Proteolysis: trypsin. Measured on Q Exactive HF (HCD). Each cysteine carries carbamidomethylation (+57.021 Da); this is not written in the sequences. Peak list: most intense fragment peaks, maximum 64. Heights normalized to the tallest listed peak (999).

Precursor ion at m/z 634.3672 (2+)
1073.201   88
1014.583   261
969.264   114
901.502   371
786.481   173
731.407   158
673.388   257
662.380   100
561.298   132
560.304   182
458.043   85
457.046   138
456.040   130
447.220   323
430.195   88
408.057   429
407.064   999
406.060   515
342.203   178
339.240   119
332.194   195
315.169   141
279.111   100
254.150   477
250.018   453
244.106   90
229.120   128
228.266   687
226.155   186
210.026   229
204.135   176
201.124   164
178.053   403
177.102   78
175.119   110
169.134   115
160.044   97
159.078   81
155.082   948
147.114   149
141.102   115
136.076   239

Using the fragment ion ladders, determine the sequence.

Given a precursor m/z of 634.3672 and a charge of 2+, the neutral mass equals 1266.720 Da.

Take water plus a proton (19.018) as the start and read the y series from the C-terminus:
y1 147.114: +128.096 = K
y2 204.135: +57.021 = G
y3 332.194: +128.059 = Q
y4 447.220: +115.026 = D
y5 560.304: +113.084 = L/I
y6 673.388: +113.084 = L/I
y7 786.481: +113.093 = L/I
y8 901.502: +115.021 = D
y9 1014.583: +113.081 = L/I
Difference between MH+ and the last y ion: 253.14 = perhaps P + R (order unknown)

b ions, from the N-terminus, starting at a proton (1.007):
b2 155.082: +154.075 = perhaps G + P (order unknown)
b3 254.150: +99.068 = V

The steps fix [154.075 Da]VLDLLLDQGK, where a mass stands for residues that they leave open. Mass does not tell L from I, so L stands for either.

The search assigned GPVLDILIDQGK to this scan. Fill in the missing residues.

The gap of 154.075 is GP, calculated 154.074.
The whole peptide comes to 1266.718 Da, against 1266.720 measured.

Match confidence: high, 99%
Peaks accounted for: 147.114 = y1, 155.082 = b2, 204.135 = y2, 226.155 = a3, 254.150 = b3, 315.169 = y3-NH3, 332.194 = y3, 342.203 = internal LDI, 430.195 = y4-NH3, 447.220 = y4, 560.304 = y5, 673.388 = y6, 786.481 = y7, 901.502 = y8, 1014.583 = y9